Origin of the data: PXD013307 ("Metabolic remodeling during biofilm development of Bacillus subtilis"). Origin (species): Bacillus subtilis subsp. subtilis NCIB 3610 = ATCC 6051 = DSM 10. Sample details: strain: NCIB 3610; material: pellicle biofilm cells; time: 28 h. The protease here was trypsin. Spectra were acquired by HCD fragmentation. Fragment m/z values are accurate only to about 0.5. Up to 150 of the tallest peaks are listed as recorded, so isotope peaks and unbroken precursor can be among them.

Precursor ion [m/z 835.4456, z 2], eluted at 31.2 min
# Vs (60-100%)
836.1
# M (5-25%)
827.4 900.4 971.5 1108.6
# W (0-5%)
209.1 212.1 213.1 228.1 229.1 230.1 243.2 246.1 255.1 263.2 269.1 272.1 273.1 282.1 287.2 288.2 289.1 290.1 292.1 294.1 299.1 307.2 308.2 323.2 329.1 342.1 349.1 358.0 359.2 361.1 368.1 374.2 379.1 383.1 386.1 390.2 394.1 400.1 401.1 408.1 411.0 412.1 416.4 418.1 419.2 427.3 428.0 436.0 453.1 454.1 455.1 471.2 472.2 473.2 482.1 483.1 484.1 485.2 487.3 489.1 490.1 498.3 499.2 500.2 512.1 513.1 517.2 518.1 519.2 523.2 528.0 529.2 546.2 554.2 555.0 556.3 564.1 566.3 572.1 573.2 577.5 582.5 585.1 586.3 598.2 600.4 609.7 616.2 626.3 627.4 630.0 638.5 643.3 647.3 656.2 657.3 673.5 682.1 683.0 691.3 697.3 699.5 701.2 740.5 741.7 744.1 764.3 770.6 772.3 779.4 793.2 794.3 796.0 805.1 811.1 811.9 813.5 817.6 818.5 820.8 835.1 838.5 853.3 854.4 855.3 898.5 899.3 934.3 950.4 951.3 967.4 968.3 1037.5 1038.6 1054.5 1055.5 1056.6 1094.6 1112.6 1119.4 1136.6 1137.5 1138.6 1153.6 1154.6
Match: MGTQVVSNPLAGSRPR
Probability correct: 99%
Mods: none
Formula: C69H120N24O22S
Calculated monoisotopic mass: 1668.8730 Da
Precursor error: +2.2 ppm
Backbone bonds with an ion: 8 of 15
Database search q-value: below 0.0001
Protein match: Isochorismate synthase DhbC (dhbC, P45744)
Measured neutral mass: 1668.877 Da
Order not shown by the fragments: M1-T3, S7-N8, P9-L10, G12-R14, P15-R16
Fragment matches: 272.1 y2, 290.1 b3, 390.2 a4, 400.1 b4-H2O, 418.1 b4, 419.2 b4+i, 427.3 y8^2, 498.3 y4-NH3, 499.2 b5-H2O, 500.2 b5-NH3, 517.2 b5, 572.1 y5, 577.5 y11^2, 598.2 b6-H2O, 616.2 b6, 626.3 y6-NH3, 643.3 y6, 827.4 prec-NH3^2, 853.3 y8, 950.4 y9-NH3, 1037.5 y10-NH3, 1054.5 y10, 1136.6 y11-NH3, 1137.5 b12-H2O, 1138.6 b12-H2O+i, 1153.6 y11